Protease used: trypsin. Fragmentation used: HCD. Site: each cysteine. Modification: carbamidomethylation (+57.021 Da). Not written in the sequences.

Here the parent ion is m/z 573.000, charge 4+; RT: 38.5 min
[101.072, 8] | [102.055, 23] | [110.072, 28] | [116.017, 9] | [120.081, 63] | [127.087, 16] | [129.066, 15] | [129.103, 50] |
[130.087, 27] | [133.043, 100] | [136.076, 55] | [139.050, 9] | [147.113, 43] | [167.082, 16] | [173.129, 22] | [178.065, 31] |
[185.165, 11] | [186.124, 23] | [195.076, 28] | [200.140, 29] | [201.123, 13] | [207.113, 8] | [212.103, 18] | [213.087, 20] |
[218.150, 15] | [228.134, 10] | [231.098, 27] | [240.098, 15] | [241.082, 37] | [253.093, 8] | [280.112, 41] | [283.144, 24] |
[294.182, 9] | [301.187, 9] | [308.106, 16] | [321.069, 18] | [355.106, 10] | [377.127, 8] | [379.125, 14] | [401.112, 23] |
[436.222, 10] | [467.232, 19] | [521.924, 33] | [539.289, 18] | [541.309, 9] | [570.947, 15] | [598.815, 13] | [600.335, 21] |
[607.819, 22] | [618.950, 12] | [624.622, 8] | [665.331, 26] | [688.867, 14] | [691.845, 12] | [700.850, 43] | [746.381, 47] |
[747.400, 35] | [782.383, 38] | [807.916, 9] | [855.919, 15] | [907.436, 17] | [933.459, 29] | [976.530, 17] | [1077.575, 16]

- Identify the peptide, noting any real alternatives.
  - EECCFYADHTGLVRDSMAK | 0.99

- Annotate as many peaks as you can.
  a1 at 102.055 | immonium H at 110.072 | immonium F at 120.081 | y1-H2O at 129.103 | y1-NH3 at 130.087 | immonium C(cam) at 133.043 | immonium Y at 136.076 | y1 at 147.113 | y2-H2O at 200.140 | y2-NH3 at 201.123 | y2 at 218.150 | a2 at 231.098 | b2-H2O at 241.082 | int(DH) at 253.093 | int(CF-CO) at 280.112 | int(CF) at 308.106 | int(CC) at 321.069 | b3-H2O at 401.112 | y4 at 436.222 | y14+++ at 521.924 | y10++ at 539.289 | y15+++ at 570.947 | y11-H2O++ at 598.815 | y11++ at 607.819 | y12++ at 665.331 | y13-H2O++ at 691.845 | y13++ at 700.850 | y14++ at 782.383 | y15++ at 855.919 | y9 at 976.530 | y10 at 1077.575

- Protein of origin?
  Retrovirus-related Env polyprotein from Fv-4 locus (Fv4, P11370, Mus musculus), residues 569 to 587; it is shared, with other genes numbering 8.

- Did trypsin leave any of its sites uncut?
  The enzyme failed to cut after R14, giving a count of 1.